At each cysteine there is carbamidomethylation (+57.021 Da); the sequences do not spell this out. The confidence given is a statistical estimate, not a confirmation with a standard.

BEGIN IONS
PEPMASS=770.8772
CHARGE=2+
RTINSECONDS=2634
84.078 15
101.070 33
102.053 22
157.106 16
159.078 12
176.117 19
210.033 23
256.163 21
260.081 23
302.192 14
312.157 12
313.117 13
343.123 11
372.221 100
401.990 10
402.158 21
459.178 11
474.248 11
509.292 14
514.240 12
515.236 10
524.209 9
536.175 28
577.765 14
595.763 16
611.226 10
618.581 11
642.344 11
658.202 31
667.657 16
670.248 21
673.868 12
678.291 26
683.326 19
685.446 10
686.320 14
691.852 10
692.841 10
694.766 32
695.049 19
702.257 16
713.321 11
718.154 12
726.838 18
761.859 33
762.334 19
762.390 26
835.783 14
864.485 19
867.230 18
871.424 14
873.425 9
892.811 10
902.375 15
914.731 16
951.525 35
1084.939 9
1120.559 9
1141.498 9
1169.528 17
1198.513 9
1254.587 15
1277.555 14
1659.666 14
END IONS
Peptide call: SAQDGMSIELHPGAK
Confidence in the match: secure
Chemical formula: C64H105N19O23S
Calculated monoisotopic mass: 1539.7351 Da
Intensity explained: 29%
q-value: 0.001
Taxon: Haloferax mediterranei
Peak assignments: 372.22: y4, 509.29: y5, 864.49: y8, 951.53: y9, 691.85: y13++, 159.08: b2, 402.16: b4, 459.18: b5, 1169.53: b11, 683.33: y13-NH3++, 761.86: p-H2O++, 101.07: immonium Q

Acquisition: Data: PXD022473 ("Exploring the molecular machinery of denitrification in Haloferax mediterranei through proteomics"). The sample was sourced from Haloferax mediterranei ATCC 33500. Sample details: strain: R-4 (ATCC 33500); material: membrane fraction (detergent micelles); genotype: wild type; treatment: anaerobic with 50 mM nitrate (denitrifying); time: 6 days anaerobic incubation; medium: 20% salt water with 0.5% yeast extract; extract: Triton X-100 solubilised membrane proteins; method: reversed-phase peptide LC, positive ESI QTOF, Auto MS/MS. The sample was digested using trypsin. Which fragmentation method? CID.